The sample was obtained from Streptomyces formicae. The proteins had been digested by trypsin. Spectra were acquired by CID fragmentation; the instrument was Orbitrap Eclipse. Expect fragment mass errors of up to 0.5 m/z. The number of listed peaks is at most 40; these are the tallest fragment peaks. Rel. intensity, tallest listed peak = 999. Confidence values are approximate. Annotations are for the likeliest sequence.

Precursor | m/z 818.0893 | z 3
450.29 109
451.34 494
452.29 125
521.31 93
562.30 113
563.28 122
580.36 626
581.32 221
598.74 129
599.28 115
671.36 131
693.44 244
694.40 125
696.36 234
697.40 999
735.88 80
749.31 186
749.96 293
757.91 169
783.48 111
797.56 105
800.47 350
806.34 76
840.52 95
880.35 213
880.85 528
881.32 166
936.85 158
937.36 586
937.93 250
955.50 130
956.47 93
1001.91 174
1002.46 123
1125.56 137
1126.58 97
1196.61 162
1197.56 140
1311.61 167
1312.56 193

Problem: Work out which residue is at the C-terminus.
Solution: Lysine, written K.

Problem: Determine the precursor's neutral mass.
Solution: Take the m/z, subtract 1.00728, multiply what remains by 3, and you get 2451.246 Da.

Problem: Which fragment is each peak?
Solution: {"y(1) +K(tmtpro)": 451.34, "y(2) +E": 580.36, "y(3) +L": 693.44, "y(4) +F": 840.52, "y(5) +D": 955.50, "b(7)": 1125.56, "b(8) +A": 1196.61, "b(8)²⁺": 598.74, "b(9) +D": 1311.61, "b(10)²⁺ +W": 749.31, "b(12)²⁺ +DF": 880.85, "b(13)²⁺ +L": 937.36, "y(2)-H2O": 562.30, "b(7)²⁺ or y(2)-NH3": 563.28, "y(1) M+1": 452.29, "y(2) M+1": 581.32, "y(3) M+1": 694.40, "y(5) M+1": 956.47, "b(7) M+1": 1126.58, "b(8) M+1": 1197.56}

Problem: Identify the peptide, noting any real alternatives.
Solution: {"(tmtpro)-NFTETDLADWDFLEK(tmtpro)": "near certain"}

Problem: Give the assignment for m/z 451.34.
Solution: You are looking at y(1) at m/z 451.34, which corresponds to the last residue (K), charge 1+.

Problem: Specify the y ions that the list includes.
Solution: y1, y2, y3, y4 and y5.

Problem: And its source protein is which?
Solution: L-fuco-beta-pyranose dehydrogenase (KY5_0904c, A0A291Q2T6), residues 101 to 115.

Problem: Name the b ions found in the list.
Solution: b7, b8, b9, b10, b12 and b13.